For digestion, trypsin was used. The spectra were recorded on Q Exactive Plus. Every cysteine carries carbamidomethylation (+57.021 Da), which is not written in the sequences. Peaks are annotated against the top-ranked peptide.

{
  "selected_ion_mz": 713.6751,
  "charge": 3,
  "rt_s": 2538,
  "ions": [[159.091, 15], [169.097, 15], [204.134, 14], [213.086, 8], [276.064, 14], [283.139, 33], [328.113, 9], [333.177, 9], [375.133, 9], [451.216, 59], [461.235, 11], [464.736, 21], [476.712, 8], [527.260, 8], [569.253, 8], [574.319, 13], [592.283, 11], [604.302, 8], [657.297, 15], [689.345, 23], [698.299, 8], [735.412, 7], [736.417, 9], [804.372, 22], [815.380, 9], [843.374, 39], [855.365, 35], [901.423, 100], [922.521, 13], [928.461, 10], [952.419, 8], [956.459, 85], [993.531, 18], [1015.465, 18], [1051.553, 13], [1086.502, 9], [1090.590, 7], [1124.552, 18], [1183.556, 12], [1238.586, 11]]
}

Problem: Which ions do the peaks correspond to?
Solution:
y2 +GK	204.134
y3 +E	333.177
y4 +Q	461.235
y5 +L	574.319
y6 +D	689.345
y7 +D	804.372
y8 +P	901.423
y8^2	451.216
y9 +N	1015.465
y10 +A	1086.502
y11 +P	1183.556
y11^2	592.283
b6	657.297
b7 +W	843.374
b8 +L	956.459
b9^2 +P	527.260
b10 +A	1124.552
b11 +N	1238.586
a7	815.380
a8	928.461
internal-PA	169.097
internal-PD	213.086
internal-PAN	283.139
internal-PDD	328.113
internal-PDDLQ	569.253
internal-PDDLQE	698.299
W immonium	159.091

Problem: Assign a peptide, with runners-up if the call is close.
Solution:
1. SGVEFHWLPANPDDLQEGK (almost certain, 99%)

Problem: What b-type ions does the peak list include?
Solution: b6, b7, b8, b9, b10 and b11.

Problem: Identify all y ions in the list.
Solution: y2, y3, y4, y5, y6, y7, y8, y9, y10 and y11.

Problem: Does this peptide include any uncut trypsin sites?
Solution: No, none.

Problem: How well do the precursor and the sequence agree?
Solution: By calculation the m/z is 713.6762, which means an error of -1.6 ppm.